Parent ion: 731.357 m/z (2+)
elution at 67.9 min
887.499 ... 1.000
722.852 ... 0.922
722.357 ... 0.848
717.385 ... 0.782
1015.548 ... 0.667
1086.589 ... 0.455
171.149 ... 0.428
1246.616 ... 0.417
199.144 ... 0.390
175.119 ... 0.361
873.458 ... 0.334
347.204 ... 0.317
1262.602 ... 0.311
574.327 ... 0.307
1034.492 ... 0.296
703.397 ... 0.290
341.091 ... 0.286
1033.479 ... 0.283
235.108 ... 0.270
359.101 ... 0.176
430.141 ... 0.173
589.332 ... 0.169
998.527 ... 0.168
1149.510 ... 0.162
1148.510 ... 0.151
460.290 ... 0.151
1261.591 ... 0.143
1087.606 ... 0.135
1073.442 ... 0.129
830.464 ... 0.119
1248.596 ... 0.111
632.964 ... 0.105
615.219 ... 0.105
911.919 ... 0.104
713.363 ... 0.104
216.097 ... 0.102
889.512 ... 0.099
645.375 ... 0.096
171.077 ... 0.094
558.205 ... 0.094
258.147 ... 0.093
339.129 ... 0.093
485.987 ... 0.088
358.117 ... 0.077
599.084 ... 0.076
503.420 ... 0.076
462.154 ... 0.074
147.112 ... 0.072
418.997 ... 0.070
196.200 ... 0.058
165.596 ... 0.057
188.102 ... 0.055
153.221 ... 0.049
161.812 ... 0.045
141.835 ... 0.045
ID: QSC[Carbamidomethyl]AQGIQEIATR [99%]
Modifications: carbamidomethylation on C3
Chemical formula: C58H100N20O22S
Share of listed intensity explained: 56%
Cleavages seen: 10 of 12
Protein: Cis/trans isomerase (cti, Q6MMH8)
Residues: 275-287
Protein's organism: Bdellovibrio bacteriovorus
Observed mass: 1460.699 Da
Explained peaks: y1 at 175.119, a2 at 188.102, b2 at 216.097, y3 at 347.204, b3-H2O at 358.117, b3-NH3 at 359.101, b4-NH3 at 430.141, y4 at 460.290, b5-NH3 at 558.205, y5 at 589.332, b6-NH3 at 615.219, y6 at 717.385, parent-H2O^2 at 722.357, parent-NH3^2 at 722.852, y7 at 830.464, y8 at 887.499, y9-NH3 at 998.527, y9 at 1015.548, y10 at 1086.589, y11 at 1246.616
Probably mixed in: VVLDC[Carbamidomethyl]GNGAGGSVVR [z=2] - b2 at 199.144, y6 at 574.327, y10 at 873.458, y11 at 1033.479, y12 at 1148.510, y13 at 1261.591

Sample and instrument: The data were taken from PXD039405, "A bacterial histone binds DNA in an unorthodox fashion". The sample: organism: Bdellovibrio bacteriovorus; material: cells; extract: whole cell extract; method: Q Exactive, HCD, 120 min gradient. The protease used was trypsin. Peptide fragmentation: HCD.